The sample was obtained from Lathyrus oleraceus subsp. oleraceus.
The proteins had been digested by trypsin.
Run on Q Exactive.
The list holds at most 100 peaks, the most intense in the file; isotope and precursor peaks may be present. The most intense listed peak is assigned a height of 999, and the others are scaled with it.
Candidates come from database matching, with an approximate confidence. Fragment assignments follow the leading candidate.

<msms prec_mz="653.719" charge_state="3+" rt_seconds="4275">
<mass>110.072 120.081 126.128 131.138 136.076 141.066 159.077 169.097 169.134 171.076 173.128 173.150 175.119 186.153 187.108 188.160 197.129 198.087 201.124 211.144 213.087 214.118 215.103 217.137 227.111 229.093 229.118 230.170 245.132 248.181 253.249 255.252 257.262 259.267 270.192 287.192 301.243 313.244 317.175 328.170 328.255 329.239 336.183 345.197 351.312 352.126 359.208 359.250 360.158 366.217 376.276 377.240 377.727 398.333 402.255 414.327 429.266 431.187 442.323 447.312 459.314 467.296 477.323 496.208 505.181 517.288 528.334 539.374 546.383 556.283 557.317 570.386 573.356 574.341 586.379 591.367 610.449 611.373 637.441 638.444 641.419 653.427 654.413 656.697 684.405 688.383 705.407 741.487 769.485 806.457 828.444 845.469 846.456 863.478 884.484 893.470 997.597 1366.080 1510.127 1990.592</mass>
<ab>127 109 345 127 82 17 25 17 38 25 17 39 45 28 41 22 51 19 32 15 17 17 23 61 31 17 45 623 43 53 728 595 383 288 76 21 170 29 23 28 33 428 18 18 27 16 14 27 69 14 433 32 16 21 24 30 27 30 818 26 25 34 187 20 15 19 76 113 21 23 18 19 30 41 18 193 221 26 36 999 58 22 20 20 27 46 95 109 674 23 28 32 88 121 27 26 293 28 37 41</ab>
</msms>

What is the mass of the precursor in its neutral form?
1958.135 Da, i.e. (m/z − 1.00728) × 3.

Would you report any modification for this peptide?
Yes. To report: a TMT 6/10/11-plex tag on the N-terminus and a TMT 6/10/11-plex tag on K14.

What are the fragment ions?
376.28: y1, 477.32: y2, 591.37: y3, 705.41: y4, 806.46: y5, 863.48: y6, 329.24: b1, 442.32: b2, 539.37: b3, 638.44: b4, 769.49: b5, 997.60: b7, 359.25: y1-NH3, 459.31: y2-H2O, 573.36: y3-H2O, 574.34: y3-NH3, 688.38: y4-NH3, 845.47: y6-H2O, 846.46: y6-NH3, 301.24: a1, 414.33: a2, 610.45: a4, 741.49: a5, 141.07: internal-GT-H2O, 159.08: internal-GT, 169.13: internal-PV-CO, 187.11: internal-DV-CO, 197.13: internal-PV, 201.12: internal-ID-CO, 211.14: internal-LP, 215.10: internal-DV, 217.14: internal-MI-CO, 229.09: internal-NN, 229.12: internal-ID, 245.13: internal-MI, 328.17: internal-PVM, 360.16: internal-MID, 431.19: internal-TNNT, 556.28: internal-PVMID, 230.17: whole tag, 126.13: reporter ion, 131.14: reporter ion

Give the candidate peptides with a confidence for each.
[TMT6plex]-VLPVMIDVGTNNTK[TMT6plex], 99%